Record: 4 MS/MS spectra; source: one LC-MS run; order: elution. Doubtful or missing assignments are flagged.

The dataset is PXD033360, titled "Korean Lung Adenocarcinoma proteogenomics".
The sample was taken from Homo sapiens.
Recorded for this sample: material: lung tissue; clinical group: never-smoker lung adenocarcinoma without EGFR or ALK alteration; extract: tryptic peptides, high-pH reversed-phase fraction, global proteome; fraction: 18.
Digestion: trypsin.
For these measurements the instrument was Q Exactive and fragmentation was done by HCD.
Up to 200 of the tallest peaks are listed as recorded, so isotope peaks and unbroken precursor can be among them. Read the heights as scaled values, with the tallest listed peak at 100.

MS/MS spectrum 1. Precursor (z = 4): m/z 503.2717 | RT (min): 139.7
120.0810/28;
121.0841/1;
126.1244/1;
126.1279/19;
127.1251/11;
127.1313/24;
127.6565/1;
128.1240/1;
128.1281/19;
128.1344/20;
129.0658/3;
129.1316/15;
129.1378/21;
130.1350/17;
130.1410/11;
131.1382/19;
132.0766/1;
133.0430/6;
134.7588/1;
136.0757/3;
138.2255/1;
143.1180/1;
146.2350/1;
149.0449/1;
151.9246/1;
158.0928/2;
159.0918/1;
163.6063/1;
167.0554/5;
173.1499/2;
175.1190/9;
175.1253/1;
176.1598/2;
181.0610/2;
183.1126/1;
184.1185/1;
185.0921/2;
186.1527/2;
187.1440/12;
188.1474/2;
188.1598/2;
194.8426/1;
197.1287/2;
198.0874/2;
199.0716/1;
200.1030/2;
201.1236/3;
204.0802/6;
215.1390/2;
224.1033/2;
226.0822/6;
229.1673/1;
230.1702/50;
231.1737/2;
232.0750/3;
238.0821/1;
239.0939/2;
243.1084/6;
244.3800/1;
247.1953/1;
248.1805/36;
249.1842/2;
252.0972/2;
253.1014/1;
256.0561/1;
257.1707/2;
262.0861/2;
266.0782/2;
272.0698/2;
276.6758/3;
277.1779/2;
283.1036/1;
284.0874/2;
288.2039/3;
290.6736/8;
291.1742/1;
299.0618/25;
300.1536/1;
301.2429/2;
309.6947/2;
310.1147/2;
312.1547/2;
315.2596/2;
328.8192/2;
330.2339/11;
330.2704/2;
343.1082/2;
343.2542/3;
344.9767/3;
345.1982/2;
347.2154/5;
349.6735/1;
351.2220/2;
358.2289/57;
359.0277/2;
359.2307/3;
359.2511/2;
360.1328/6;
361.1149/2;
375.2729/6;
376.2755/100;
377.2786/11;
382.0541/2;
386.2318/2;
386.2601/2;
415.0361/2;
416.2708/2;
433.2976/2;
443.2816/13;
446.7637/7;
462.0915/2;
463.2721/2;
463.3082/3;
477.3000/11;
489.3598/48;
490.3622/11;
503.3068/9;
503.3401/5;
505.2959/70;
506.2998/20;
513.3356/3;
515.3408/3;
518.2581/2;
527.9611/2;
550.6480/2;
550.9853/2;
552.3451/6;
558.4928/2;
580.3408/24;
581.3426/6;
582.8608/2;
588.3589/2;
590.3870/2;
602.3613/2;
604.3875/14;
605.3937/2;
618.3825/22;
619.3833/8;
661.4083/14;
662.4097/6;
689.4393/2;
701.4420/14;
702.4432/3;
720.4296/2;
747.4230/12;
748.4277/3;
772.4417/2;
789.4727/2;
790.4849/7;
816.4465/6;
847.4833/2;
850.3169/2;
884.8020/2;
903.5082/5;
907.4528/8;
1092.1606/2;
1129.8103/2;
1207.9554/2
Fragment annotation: 376.2755 y1 +K[TMT6plex], 489.3598 y2 +I, 604.3875 y3 +D, 661.4083 y4 +G, 789.4727 y5 +Q, 903.5082 y6 +N, 358.2289 b1 +[TMT6plex]-Q, 505.2959 b2 +F, 618.3825 b3 +L, 747.4230 b4 +E, 907.4528 b5 +C[Carbamidomethyl], 359.2511 y1-NH3, 772.4417 y5-NH3, 386.2318 y5-H2O²⁺, 330.2339 a1, 477.3000 a2, 590.3870 a3, 200.1030 int(AQ), 204.0802 int(C[Carbamidomethyl]A-CO), 232.0750 int(C[Carbamidomethyl]A), 243.1084 int(QN), 343.1082 int(EC[Carbamidomethyl]A-H2O), 360.1328 int(C[Carbamidomethyl]AQ), 361.1149 int(EC[Carbamidomethyl]A), 120.0810 Imm-F, 133.0430 Imm-C(cam), 230.1702 whole tag, 126.1244 tag reporter, 126.1279 tag reporter, 127.1251 tag reporter, 127.1313 tag reporter, 128.1240 tag reporter, 128.1281 tag reporter, 128.1344 tag reporter, 129.1316 tag reporter, 129.1378 tag reporter, 130.1350 tag reporter, 130.1410 tag reporter, 131.1382 tag reporter, 121.0841 Imm-F+i, 231.1737 whole tag+i, 359.2307 b1+i, 377.2786 y1+i, 490.3622 y2+i, 506.2998 b2+i, 605.3937 y3+i, 619.3833 b3+i, 662.4097 y4+i, 748.4277 b4+i
Proposed peptide: [TMT6plex]-QFLEC[Carbamidomethyl]AQNQGDIK[TMT6plex] isolated at M+1
Estimated confidence: confident
PTMs: a TMT 6/10/11-plex tag on the N-terminus, carbamidomethylation on C5 and a TMT 6/10/11-plex tag on K13

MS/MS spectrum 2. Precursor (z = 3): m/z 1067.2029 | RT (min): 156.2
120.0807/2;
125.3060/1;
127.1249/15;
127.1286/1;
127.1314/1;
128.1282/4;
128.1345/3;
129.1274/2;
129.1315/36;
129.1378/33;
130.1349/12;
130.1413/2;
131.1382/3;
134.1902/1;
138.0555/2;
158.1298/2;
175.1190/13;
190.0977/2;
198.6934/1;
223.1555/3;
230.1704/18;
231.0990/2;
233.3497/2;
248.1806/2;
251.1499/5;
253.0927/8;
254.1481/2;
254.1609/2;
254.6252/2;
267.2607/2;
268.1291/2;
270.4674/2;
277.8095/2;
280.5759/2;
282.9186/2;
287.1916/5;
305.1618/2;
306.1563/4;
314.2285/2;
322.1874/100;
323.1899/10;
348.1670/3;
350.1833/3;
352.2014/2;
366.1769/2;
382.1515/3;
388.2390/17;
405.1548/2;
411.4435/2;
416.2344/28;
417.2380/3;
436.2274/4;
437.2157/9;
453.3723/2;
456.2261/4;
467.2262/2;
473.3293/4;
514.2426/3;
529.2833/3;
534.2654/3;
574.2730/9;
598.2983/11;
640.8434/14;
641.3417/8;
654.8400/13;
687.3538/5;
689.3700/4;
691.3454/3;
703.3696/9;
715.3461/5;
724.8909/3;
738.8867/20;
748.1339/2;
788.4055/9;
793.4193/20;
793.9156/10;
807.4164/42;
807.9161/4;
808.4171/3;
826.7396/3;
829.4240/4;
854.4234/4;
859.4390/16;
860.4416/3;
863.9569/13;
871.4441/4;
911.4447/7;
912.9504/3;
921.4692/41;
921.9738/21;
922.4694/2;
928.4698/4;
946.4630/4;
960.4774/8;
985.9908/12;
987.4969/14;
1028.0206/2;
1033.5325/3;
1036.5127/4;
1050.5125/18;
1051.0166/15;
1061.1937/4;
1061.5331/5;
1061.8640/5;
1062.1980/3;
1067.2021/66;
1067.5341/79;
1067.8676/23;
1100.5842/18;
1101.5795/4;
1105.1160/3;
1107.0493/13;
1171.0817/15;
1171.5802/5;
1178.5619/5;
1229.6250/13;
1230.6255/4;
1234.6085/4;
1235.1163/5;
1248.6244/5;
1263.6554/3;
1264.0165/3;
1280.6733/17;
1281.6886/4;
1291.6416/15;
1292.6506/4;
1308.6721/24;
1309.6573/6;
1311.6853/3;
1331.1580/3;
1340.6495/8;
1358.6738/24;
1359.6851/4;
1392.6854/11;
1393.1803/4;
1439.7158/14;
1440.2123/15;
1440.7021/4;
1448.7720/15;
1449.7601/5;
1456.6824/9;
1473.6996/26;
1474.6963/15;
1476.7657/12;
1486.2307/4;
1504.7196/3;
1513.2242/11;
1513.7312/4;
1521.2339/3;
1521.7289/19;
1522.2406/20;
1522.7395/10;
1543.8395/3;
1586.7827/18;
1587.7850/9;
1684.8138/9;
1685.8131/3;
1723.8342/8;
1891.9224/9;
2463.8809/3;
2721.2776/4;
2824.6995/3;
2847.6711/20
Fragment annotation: 175.1190 y1 +R, 322.1874 y2 +F, 437.2157 y3 +D, 574.2730 y4 +H, 687.3538 y5 +L, 788.4055 y6 +T, 859.4390 y7 +A, 987.4969 y8 +Q, 1100.5842 y9 +L, 1229.6250 y10 +E, 1358.6738 y11 +E, 1473.6996 y12 +D, 1586.7827 y13 +L, 1723.8342 y14 +H, 1891.9224 y16 +PA, 946.4630 y16²⁺, 1392.6854 y25²⁺, 287.1916 b1 +[TMT6plex]-G, 416.2344 b2 +E, 529.2833 b3 +P[Oxidation], 715.3461 b5 +GE, 871.4441 b6 +R, 436.2274 b6²⁺, 928.4698 b7 +G, 598.2983 b10²⁺ +PP[Oxidation]G, 1308.6721 b11 +L, 654.8400 b11²⁺, 703.3696 b12²⁺ +P, 1476.7657 b13 +A, 738.8867 b13²⁺, 807.4164 b14²⁺ +H, 863.9569 b15²⁺ +L, 921.4692 b16²⁺ +D, 985.9908 b17²⁺ +E, 1050.5125 b18²⁺ +E, 1107.0493 b19²⁺ +L, 1171.0817 b20²⁺ +Q, 1439.7158 b25²⁺, 305.1618 y2-NH3, 1340.6495 y11-H2O, 1456.6824 y12-NH3, 1234.6085 y22-NH3²⁺, 854.4234 b6-NH3, 911.4447 b7-NH3, 456.2261 b7-NH3²⁺, 1178.5619 b10-NH3, 1291.6416 b11-NH3, 912.9504 b16-NH3²⁺, 1248.6244 b22-NH3²⁺, 1504.7196 b26-NH3²⁺, 388.2390 a2, 1280.6733 a11, 1448.7720 a13, 1061.1937 precursor-H2O³⁺, 1067.2021 precursor³⁺, 223.1555 int(HL-CO), 251.1499 int(HL), 253.0927 int(HD), 268.1291 int(GPP[Oxidation]), 306.1563 int(PAH), 366.1769 int(HLD), 467.2262 int(TLHD), 534.2654 int(PAHLD), 120.0807 Imm-F, 230.1704 whole tag, 127.1249 tag reporter, 127.1286 tag reporter, 127.1314 tag reporter, 128.1282 tag reporter, 128.1345 tag reporter, 129.1274 tag reporter, 129.1315 tag reporter, 129.1378 tag reporter, 130.1349 tag reporter, 130.1413 tag reporter, 131.1382 tag reporter, 323.1899 y2+i, 417.2380 b2+i, 807.9161 b14²⁺+i, 808.4171 b14²⁺+2i, 860.4416 y7+i, 921.9738 b16²⁺+i, 922.4694 b16²⁺+2i, 1051.0166 b18²⁺+i, 1061.5331 precursor-H2O³⁺+i, 1061.8640 precursor-H2O³⁺+2i, 1062.1980 precursor-H2O³⁺+3i, 1067.5341 precursor³⁺+i, 1067.8676 precursor³⁺+2i, 1101.5795 y9+i, 1171.5802 b20²⁺+i, 1230.6255 y10+i, 1235.1163 y22-NH3²⁺+i, 1292.6506 b11-NH3+i, 1359.6851 y11+i, 1393.1803 y25²⁺+i, 1440.2123 b25²⁺+i, 1440.7021 b25²⁺+2i, 1474.6963 y12+i, 1587.7850 y13+i
Proposed peptide: [TMT6plex]-GEP[Oxidation]GERGPP[Oxidation]GLPAHLDEELQATLHDFR
Estimated confidence: likely

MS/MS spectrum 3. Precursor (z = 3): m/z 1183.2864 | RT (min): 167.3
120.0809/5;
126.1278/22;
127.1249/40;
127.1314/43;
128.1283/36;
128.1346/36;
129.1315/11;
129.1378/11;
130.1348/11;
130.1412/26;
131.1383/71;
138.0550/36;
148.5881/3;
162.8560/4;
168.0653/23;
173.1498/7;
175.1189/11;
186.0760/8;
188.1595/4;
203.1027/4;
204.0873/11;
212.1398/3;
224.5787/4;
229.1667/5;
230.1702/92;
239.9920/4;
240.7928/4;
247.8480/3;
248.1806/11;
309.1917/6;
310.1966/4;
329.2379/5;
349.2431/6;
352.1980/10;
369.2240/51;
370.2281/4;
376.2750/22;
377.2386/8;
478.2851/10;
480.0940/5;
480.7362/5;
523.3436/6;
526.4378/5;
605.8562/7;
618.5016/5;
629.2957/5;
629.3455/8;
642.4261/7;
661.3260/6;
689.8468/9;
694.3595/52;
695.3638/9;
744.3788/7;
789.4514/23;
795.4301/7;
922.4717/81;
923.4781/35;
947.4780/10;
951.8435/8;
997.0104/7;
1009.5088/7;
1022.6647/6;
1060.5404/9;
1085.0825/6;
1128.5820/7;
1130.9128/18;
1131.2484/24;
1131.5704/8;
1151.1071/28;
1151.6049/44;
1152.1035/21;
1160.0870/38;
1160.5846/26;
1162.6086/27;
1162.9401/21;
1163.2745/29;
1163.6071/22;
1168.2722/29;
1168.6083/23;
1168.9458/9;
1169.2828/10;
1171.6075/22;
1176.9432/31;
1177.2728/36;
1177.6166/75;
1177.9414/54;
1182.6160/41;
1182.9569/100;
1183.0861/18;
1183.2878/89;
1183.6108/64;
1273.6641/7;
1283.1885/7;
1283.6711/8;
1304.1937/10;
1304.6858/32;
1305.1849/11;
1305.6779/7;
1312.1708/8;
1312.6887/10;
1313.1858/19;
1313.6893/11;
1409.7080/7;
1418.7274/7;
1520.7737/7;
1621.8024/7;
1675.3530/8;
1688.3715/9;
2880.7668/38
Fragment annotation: 175.1189 y1 +R, 369.2240 y3 +PP, 605.8562 y10²⁺, 1085.0825 y19²⁺, 1312.6887 y23²⁺, 377.2386 b1 +[TMT6plex]-F, 478.2851 b2 +T, 694.3595 b4 +TD, 922.4717 b6 +LD, 1009.5088 b7 +S, 1060.5404 b17²⁺, 352.1980 y3-NH3, 795.4301 y6-NH3, 1409.7080 b24-NH3²⁺, 349.2431 a1, 1176.9432 precursor-NH3³⁺, 1182.6160 precursor³⁺, 120.0809 Imm-F, 230.1702 whole tag, 126.1278 tag reporter, 127.1249 tag reporter, 127.1314 tag reporter, 128.1283 tag reporter, 128.1346 tag reporter, 129.1315 tag reporter, 129.1378 tag reporter, 130.1348 tag reporter, 130.1412 tag reporter, 131.1383 tag reporter, 370.2281 y3+i, 695.3638 b4+i, 923.4781 b6+i, 1177.2728 precursor-NH3³⁺+i, 1177.6166 precursor-NH3³⁺+2i, 1177.9414 precursor-NH3³⁺+3i, 1182.9569 precursor³⁺+i, 1183.2878 precursor³⁺+2i, 1313.1858 y23²⁺+i, 1313.6893 y23²⁺+2i
Proposed peptide: [TMT6plex]-FTTDLDSPRDLTATEVQSETALLTWRPPR isolated at M+2
Estimated confidence: probable
PTMs: a TMT 6/10/11-plex tag on the N-terminus
Protein match: Tenascin (TNC, P24821)

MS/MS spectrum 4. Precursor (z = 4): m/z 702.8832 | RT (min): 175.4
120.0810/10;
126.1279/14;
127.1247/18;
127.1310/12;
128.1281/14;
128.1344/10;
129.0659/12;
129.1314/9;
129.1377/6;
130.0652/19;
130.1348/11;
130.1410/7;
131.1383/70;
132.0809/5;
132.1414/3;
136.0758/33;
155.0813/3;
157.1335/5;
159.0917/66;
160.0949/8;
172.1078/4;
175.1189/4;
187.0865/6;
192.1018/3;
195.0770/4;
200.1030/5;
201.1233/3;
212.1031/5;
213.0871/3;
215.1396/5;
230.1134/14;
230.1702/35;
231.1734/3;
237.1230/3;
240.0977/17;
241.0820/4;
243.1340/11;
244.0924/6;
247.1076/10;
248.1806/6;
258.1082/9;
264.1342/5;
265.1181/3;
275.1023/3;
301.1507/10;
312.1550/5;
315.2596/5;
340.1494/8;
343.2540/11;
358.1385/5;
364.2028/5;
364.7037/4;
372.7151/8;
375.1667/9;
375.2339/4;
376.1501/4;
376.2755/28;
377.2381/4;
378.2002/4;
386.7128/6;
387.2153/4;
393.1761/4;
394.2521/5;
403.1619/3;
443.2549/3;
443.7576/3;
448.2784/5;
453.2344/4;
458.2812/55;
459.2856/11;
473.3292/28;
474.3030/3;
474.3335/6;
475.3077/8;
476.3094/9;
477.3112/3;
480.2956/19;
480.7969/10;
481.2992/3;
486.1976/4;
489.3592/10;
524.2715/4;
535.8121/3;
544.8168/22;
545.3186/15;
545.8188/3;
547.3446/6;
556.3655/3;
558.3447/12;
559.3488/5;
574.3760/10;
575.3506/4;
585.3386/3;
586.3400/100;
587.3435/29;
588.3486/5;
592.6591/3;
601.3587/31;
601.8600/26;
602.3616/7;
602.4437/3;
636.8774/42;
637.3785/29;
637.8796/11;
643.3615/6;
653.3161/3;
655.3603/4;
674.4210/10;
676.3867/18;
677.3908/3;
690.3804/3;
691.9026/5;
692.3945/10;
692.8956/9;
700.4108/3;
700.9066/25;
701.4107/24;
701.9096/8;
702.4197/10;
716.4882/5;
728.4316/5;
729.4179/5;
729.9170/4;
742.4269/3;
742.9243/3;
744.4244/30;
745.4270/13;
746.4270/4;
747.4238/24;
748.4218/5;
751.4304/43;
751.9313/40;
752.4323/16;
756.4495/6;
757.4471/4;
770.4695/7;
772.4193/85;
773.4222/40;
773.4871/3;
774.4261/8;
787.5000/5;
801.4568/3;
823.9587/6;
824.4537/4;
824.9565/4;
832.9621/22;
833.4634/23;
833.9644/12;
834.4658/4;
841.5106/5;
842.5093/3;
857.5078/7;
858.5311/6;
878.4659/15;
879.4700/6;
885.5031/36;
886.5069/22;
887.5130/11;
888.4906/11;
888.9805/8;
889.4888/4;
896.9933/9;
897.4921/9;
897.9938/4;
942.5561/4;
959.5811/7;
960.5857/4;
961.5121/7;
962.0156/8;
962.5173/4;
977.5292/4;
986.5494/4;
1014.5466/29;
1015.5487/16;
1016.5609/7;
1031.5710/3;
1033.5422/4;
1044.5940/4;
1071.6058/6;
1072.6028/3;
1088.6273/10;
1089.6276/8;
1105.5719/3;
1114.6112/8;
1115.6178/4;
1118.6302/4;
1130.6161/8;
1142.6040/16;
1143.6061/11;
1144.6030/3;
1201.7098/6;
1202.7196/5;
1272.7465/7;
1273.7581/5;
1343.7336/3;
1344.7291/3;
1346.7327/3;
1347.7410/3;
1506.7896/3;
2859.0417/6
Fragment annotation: 376.2755 y1 +K[TMT6plex], 473.3292 y2 +P, 574.3760 y3 +T, 787.5000 y5 +GR, 394.2521 y5²⁺, 858.5311 y6 +A, 959.5811 y7 +T, 480.2956 y7²⁺, 1088.6273 y8 +E, 544.8168 y8²⁺, 1201.7098 y9 +I, 601.3587 y9²⁺, 1272.7465 y10 +A, 636.8774 y10²⁺, 700.9066 y11²⁺ +Q, 751.4304 y12²⁺ +T, 832.9621 y13²⁺ +Y, 896.9933 y14²⁺ +Q, 961.5121 y15²⁺ +E, 343.2540 b1 +[TMT6plex]-I, 458.2812 b2 +D, 586.3400 b3 +Q, 772.4193 b4 +W, 885.5031 b5 +L, 1014.5466 b6 +E, 1142.6040 b7 +Q, 556.3655 y3-H2O, 770.4695 y5-NH3, 841.5106 y6-NH3, 942.5561 y7-NH3, 1071.6058 y8-NH3, 535.8121 y8-H2O²⁺, 691.9026 y11-H2O²⁺, 692.3945 y11-NH3²⁺, 742.4269 y12-H2O²⁺, 742.9243 y12-NH3²⁺, 823.9587 y13-H2O²⁺, 315.2596 a1, 558.3447 a3, 744.4244 a4, 857.5078 a5, 986.5494 a6, 1114.6112 a7, 129.0659 int(AG), 172.1078 int(QA-CO), 200.1030 int(QA), 212.1031 int(TQ-H2O), 215.1396 int(LE-CO), 230.1134 int(TQ), 237.1230 int(YT-CO), 240.0977 int(EQ-H2O), 243.1340 int(LE), 244.0924 int(DQ), 247.1076 int(YT-H2O), 258.1082 int(EQ), 265.1181 int(YT), 301.1507 int(TQA), 375.1667 int(QYT-H2O), 393.1761 int(QYT), 136.0758 Imm-Y, 159.0917 Imm-W, 230.1702 whole tag, 126.1279 tag reporter, 127.1247 tag reporter, 127.1310 tag reporter, 128.1281 tag reporter, 128.1344 tag reporter, 129.1314 tag reporter, 129.1377 tag reporter, 130.1348 tag reporter, 130.1410 tag reporter, 131.1383 tag reporter, 132.1414 tag reporter+i, 160.0949 Imm-W+i, 231.1734 whole tag+i, 459.2856 b2+i, 474.3335 y2+i, 480.7969 y7²⁺+i, 481.2992 y7²⁺+2i, 545.3186 y8²⁺+i, 545.8188 y8²⁺+2i, 559.3488 a3+i, 587.3435 b3+i, 588.3486 b3+2i, 601.8600 y9²⁺+i, 602.3616 y9²⁺+2i, 637.3785 y10²⁺+i, 637.8796 y10²⁺+2i, 692.8956 y11-NH3²⁺+i, 701.4107 y11²⁺+i, 701.9096 y11²⁺+2i, 745.4270 a4+i, 746.4270 a4+2i, 751.9313 y12²⁺+i, 752.4323 y12²⁺+2i, 773.4222 b4+i, 774.4261 b4+2i, 824.4537 y13-H2O²⁺+i, 824.9565 y13-H2O²⁺+2i, 833.4634 y13²⁺+i, 833.9644 y13²⁺+2i, 834.4658 y13²⁺+3i, 842.5093 y6-NH3+i, 886.5069 b5+i, 887.5130 b5+2i, 897.4921 y14²⁺+i, 897.9938 y14²⁺+2i, 960.5857 y7+i, 962.0156 y15²⁺+i, 962.5173 y15²⁺+2i, 1015.5487 b6+i, 1016.5609 b6+2i, 1072.6028 y8-NH3+i, 1089.6276 y8+i, 1115.6178 a7+i, 1143.6061 b7+i, 1144.6030 b7+2i, 1202.7196 y9+i, 1273.7581 y10+i
Proposed peptide: [TMT6plex]-IDQWLEQYTQAIETAGRTPK[TMT6plex] isolated at M+2
Estimated confidence: confident
PTMs: a TMT 6/10/11-plex tag on the N-terminus and a TMT 6/10/11-plex tag on K20
Protein match: Lymphocyte-specific protein 1 (LSP1, P33241)